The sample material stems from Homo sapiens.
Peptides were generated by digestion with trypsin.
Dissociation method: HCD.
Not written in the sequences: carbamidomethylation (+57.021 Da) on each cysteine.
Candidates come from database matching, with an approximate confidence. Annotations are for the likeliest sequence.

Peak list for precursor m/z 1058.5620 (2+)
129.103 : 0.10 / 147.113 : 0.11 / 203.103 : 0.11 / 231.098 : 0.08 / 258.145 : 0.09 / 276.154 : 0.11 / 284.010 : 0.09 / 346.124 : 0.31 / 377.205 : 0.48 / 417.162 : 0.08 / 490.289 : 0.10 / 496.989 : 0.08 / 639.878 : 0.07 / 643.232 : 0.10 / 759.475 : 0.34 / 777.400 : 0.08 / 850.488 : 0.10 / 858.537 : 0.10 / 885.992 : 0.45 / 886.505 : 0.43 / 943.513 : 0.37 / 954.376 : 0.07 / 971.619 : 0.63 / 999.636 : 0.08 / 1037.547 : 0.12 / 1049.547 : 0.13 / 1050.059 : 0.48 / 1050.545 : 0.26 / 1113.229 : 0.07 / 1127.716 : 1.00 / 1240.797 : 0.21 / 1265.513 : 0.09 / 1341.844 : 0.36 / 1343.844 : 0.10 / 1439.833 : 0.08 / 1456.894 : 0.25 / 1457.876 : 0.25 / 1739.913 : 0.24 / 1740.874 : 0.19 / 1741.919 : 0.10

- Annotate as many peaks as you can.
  {"y1-18": 129.10, "y1": 147.11, "a2": 203.10, "b2": 231.10, "y2-18": 258.15, "y2": 276.15, "b3": 346.12, "y3": 377.21, "b4": 417.16, "y4": 490.29, "b6-17": 643.23, "y6": 759.48, "y15(2+)": 850.49, "y7": 858.54, "y16(2+)": 885.99, "y17(2+)": 943.51, "y8": 971.62, "prec-18(2+)": 1049.55, "prec-17(2+)": 1050.06, "y10": 1127.72, "y11": 1240.80, "y12": 1341.84, "y13-17": 1439.83, "y13": 1456.89, "b16": 1739.91}

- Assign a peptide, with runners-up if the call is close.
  {"TEDANEDTIGVLVRLITEK": 0.99}

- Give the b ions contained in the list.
  b2, b3, b4 and b16.

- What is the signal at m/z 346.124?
  At m/z 346.124 the ion is b3, which denotes the first 3 residues (TED), charge 1+.